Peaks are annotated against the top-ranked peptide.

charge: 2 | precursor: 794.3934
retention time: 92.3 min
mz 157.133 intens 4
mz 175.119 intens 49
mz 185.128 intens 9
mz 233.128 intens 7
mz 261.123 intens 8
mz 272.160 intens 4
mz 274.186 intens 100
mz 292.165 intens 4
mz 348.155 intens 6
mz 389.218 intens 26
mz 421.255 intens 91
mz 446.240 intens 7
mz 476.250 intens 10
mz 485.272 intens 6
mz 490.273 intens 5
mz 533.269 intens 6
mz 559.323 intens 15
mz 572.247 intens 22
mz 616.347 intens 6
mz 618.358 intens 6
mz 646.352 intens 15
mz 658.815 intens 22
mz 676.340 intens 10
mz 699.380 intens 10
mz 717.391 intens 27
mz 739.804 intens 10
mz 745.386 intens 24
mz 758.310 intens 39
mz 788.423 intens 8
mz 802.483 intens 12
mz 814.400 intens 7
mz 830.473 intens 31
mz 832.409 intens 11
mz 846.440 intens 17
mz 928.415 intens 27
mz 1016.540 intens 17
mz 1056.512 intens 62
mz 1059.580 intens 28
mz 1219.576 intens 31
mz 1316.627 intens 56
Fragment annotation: 175.119 is y1 +R, 274.186 is y2 +V, 421.255 is y3 +F, 572.247 is y4 +C(+47.98), 758.310 is y6 +GE, 928.415 is y8 +GI, 1056.512 is y9 +K, 1219.576 is y10 +Y, 1316.627 is y11 +P, 658.815 is y11 2+, 185.128 is b2 +LA, 272.160 is b3 +S, 717.391 is b7, 830.473 is b8 +I, 1016.540 is b10 +GE, 699.380 is b7-H2O, 157.133 is a2, 802.483 is a8, 233.128 is int PY-CO, 261.123 is int PY, 292.165 is int YK, 348.155 is int SPY, 389.218 is int PYK, 446.240 is int PYKG, 476.250 is int SPYK, 559.323 is int PYKGI, 616.347 is int PYKGIG
Peptide candidates:
1) LASPYKGIGEC(+47.98)FVR | 90%
Calculated mass: 1586.7763 Da
Precursor mass error: -2.5 ppm
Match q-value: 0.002
Protein: ADP,ATP carrier protein (ABT, P27080)
Organism: Chlamydomonas reinhardtii
Observed mass: 1586.772 Da
Order not shown by the fragments: L1-A2, G9-E10

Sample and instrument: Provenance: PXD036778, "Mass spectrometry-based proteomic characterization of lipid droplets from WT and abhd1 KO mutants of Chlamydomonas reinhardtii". Sample species: Chlamydomonas reinhardtii. Experimental condition: material: isolated lipid droplets; treatment: nitrogen starvation; genotype: wild type. enzyme=trypsin. Instrument of acquisition: Q Exactive HF.